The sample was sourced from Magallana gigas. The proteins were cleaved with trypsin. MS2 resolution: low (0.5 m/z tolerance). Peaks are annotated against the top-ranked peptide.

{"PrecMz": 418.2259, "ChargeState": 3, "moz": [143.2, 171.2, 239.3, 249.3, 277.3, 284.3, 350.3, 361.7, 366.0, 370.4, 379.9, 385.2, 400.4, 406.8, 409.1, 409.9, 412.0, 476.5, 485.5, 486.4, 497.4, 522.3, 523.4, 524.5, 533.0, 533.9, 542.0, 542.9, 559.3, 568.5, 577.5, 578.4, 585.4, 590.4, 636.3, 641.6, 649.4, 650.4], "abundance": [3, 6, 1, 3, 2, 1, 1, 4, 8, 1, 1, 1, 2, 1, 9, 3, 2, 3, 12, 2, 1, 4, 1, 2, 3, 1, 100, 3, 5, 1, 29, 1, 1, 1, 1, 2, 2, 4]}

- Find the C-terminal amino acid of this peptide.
  R = arginine.

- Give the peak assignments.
  y9++ 542.0, y10++ 577.5, y8++ 485.5, b2+ 171.2

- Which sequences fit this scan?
  VALETLEGHQR
Conf.: 99%
Close rivals: none found

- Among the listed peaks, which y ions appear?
  y8, y9 and y10.